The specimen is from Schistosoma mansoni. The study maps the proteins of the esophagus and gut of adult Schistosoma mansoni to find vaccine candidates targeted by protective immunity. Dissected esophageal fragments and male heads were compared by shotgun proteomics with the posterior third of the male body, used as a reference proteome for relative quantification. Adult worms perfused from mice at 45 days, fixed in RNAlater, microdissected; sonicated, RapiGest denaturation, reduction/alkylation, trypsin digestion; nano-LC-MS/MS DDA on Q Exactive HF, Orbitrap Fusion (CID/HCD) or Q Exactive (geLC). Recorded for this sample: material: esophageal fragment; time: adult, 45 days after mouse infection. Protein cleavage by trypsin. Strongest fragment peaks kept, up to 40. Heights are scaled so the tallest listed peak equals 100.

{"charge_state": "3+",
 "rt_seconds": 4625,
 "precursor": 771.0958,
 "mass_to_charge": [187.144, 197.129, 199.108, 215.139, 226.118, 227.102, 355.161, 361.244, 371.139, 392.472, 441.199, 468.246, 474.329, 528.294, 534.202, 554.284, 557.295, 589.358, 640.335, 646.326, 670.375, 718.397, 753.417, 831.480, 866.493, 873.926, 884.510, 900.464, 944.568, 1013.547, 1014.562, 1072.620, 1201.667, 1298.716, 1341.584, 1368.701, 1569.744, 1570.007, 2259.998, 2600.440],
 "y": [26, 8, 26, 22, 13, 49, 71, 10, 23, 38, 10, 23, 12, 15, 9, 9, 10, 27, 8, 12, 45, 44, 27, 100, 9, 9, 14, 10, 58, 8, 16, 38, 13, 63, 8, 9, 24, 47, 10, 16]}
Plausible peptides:
1. IDKEALTIEPEQILEDITLK: 99%
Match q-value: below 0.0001
From protein: ADF-H domain-containing protein (A0A5K4FAN3)
Neutral mass: 2310.266 Da
Order not shown by the fragments: I1-A5, T7-I8, T18-K20
Peak annotations: internal LT-CO = 187.144; internal LT-H2O = 197.129; internal EP-CO = 199.108; internal LT = 215.139; internal EP = 227.102; internal PEQ = 355.161; y3 = 361.244; b4-H2O = 468.246; y4 = 474.329; b5 = 557.295; y5 = 589.358; b6 = 670.375; y6 = 718.397; b7-H2O = 753.417; y7 = 831.480; b8-H2O = 866.493; b8 = 884.510; y8 = 944.568; b9 = 1013.547; y9 = 1072.620; y10 = 1201.667; y11 = 1298.716